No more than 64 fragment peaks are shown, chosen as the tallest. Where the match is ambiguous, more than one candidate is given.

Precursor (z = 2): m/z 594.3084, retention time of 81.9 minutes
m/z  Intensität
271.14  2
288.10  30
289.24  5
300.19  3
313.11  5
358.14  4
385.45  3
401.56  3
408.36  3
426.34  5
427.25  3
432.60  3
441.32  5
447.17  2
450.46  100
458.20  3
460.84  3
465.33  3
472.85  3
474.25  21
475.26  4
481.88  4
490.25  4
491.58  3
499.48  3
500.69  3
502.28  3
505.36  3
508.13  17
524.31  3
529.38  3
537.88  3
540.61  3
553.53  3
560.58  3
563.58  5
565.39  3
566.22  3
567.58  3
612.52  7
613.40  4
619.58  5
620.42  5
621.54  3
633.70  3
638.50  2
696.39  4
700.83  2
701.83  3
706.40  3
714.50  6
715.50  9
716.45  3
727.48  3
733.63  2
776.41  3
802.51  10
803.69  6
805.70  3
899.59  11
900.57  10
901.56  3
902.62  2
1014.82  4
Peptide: [Acetyl]-MDPSKLGELR, 98%
Mods: acetylation on the N-terminus; Precursor error: +0.5 ppm; Matched intensity: 55%; Measured neutral mass: 1186.602 Da
Marked peaks:
288.10	y_2
450.46	y_8²⁺
474.25	y_4
475.26	y_4 13C
508.13	y_9²⁺
696.39	b_6-H2O
714.50	b_6
715.50	y_6
716.45	y_6 13C
802.51	y_7
803.69	y_7 13C
899.59	y_8

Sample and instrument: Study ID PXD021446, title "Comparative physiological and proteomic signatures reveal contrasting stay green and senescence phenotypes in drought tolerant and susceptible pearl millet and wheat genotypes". The study covers Triticum aestivum and [Pennisetum] glaucum subsp. monodii. Conditions of this sample: extract: total protein, SDS-PAGE pre-fractionated, in-gel tryptic digest. Digestion protease: trypsin. Run on LTQ Orbitrap Elite, fragmented with CID. Fragment masses are of low resolution, good to about 0.5 m/z.